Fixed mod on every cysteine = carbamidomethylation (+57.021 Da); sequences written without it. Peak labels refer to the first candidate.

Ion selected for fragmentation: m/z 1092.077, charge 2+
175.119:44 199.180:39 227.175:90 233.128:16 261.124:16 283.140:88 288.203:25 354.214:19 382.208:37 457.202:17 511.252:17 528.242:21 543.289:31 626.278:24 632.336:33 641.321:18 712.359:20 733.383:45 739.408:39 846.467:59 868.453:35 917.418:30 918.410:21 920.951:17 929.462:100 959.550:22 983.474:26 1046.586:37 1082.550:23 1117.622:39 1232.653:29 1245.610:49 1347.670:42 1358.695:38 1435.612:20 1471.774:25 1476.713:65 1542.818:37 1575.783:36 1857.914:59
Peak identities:
175.119: y1
288.203: y2
632.336: y6
733.383: y7
846.467: y8
959.550: y9
1046.586: y10
1117.622: y11
1232.653: y12
1347.670: y13
1476.713: y14
1575.783: y15
1857.914: y18
929.462: y18^2
227.175: b2
920.951: y18-17^2
199.180: a2
283.140: PGQ internal
382.208: VPGQ internal
511.252: PGQVE internal
626.278: PGQVED internal
Leading candidate: ILVPGQVEDDASILTGTGEIR - 0.99
Mods: none
Elemental formula: C94H159N25O34
Monoisotopic mass: 2182.1481 Da
Share of listed intensity explained: 65%
Backbone bonds with an ion: 14 of 20
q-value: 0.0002

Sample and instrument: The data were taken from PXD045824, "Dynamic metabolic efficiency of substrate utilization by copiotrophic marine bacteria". The study covers Alteromonas macleodii and Ruegeria pomeroyi DSS-3. Conditions of this sample: strain: DSS-3; material: cells; medium: glucose + acetate. Peptides were generated by digestion with trypsin. The data come from Orbitrap Fusion.